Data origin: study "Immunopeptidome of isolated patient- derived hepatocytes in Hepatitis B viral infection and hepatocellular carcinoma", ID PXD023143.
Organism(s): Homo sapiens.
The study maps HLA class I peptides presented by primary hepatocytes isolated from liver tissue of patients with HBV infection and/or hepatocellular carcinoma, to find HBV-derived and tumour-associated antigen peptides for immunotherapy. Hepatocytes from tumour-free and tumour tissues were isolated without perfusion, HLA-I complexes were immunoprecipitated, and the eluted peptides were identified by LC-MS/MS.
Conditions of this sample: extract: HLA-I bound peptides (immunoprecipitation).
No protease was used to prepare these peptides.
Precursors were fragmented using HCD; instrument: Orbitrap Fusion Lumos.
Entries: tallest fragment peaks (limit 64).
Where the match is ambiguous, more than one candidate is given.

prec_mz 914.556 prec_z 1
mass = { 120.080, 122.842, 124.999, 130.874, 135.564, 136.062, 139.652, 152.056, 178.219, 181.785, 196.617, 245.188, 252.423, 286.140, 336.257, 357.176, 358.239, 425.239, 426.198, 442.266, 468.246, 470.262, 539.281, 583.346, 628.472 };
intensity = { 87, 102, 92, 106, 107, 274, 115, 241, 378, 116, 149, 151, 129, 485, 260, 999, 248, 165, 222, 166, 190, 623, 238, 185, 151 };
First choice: DAVALLSLI 60%; alternatively IDAGLLSII 25%; alternatively LQDLISLI 10%
Identified fragments for the leading candidate: 245.188 y(2) | 286.140 b(3) | 357.176 b(4) | 442.266 a(5) | 470.262 b(5) | 583.346 b(6)